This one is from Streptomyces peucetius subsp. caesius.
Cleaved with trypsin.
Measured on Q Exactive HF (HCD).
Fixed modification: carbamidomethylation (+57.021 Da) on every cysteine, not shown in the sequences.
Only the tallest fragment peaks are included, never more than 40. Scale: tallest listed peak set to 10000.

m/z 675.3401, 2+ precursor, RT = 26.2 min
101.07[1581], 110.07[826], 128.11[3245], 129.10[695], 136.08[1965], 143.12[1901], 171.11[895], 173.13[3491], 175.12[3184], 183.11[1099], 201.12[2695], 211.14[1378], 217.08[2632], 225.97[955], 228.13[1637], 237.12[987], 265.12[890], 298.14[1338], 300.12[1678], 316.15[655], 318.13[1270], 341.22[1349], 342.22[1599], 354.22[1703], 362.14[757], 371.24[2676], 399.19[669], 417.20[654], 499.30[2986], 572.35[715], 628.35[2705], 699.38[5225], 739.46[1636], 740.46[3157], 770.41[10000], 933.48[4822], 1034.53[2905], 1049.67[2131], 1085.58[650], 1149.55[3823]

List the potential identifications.
VTDTYAAEQPVR
Est. probability: 99%

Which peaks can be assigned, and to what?
101.07 [imm. Q], 136.08 [imm. Y], 173.13 [a2], 175.12 [y1], 183.11 [b2-H2O], 201.12 [b2], 217.08 [int TD], 237.12 [int TY-CO], 265.12 [int TY], 298.14 [b3-H2O], 300.12 [int TDT-H2O], 316.15 [b3], 318.13 [int TDT], 354.22 [y3-NH3], 371.24 [y3], 399.19 [b4-H2O], 417.20 [b4], 499.30 [y4], 628.35 [y5], 699.38 [y6], 770.41 [y7], 933.48 [y8], 1034.53 [y9], 1149.55 [y10]

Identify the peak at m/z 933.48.
m/z 933.48 is assigned as y8, that is, the last 8 residues (YAAEQPVR), charge 1+.

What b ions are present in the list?
b2, b3 and b4.

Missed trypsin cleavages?
None were missed.

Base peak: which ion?
The identity of the m/z 770.41 peak is y7: the last 7 residues (AAEQPVR), charge 1+.